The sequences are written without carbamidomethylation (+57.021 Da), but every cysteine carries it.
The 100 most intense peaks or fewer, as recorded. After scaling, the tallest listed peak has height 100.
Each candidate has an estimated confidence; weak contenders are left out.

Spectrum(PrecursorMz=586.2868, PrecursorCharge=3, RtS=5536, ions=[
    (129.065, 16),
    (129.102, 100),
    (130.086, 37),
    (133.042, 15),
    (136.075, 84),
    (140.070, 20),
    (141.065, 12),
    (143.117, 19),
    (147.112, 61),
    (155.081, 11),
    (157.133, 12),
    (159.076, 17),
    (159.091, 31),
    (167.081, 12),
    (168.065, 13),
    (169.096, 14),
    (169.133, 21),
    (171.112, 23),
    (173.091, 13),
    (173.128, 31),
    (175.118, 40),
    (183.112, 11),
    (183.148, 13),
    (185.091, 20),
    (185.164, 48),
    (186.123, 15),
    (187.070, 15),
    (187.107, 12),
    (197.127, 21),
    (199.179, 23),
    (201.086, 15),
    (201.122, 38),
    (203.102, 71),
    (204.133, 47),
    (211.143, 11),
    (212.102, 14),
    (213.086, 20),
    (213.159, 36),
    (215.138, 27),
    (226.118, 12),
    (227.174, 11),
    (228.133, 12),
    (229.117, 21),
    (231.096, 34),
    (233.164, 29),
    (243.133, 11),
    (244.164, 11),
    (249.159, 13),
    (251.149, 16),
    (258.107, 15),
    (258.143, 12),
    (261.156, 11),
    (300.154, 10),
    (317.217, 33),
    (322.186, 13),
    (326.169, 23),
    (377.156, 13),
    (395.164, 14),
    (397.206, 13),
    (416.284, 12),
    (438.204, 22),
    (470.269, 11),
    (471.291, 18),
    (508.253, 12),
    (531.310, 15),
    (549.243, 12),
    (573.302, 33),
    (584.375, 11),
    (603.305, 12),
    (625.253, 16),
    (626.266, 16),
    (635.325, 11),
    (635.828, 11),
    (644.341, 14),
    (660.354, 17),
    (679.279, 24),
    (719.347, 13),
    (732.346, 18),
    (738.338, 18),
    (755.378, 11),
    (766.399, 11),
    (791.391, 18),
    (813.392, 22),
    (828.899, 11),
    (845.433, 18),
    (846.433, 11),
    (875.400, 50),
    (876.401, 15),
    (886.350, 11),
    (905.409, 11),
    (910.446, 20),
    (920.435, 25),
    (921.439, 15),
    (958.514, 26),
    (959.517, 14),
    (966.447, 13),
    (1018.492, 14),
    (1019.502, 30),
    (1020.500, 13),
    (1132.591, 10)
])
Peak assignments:
  147.112 y1 +K
  204.133 y2 +G
  317.217 y3 +L
  416.284 y4 +V
  531.310 y5 +D
  660.354 y6 +E
  791.391 y7 +M
  920.435 y8 +E
  1019.502 y9 +V
  1132.591 y10 +L
  635.325 y11(2+) +H
  231.096 b2 +TE
  625.253 b5 +EQH
  738.338 b6 +L
  966.447 b8 +VE
  549.243 b9(2+) +M
  129.102 y1-H2O
  130.086 y1-NH3
  186.123 y2-H2O
  187.107 y2-NH3
  213.086 b2-H2O
  203.102 a2
  377.156 internal EQH-H2O
  395.164 internal EQH
  635.828 y11(2+) 13C
  921.439 y8 13C
  1020.500 y9 13C
Candidates: {"TEEQHLVEMEDVLGK": 0.99}
PTMs: none
Formula: C74H121N19O28S
Monoisotopic mass: 1755.8349 Da
Error: +2.1 ppm
Explained intensity: 33%
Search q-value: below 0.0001
Protein: CAP-Gly domain containing linker protein 1 (CLIP1, A0A671VVG4)
Species: Sparus aurata
Stretches of unproven order: T1-E2, E3-Q4

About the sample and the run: Sample species: Sparus aurata. The sample: material: skin mucus; treatment: hypoxia. Proteins were subjected to digestion with trypsin. Which instrument? Q Exactive.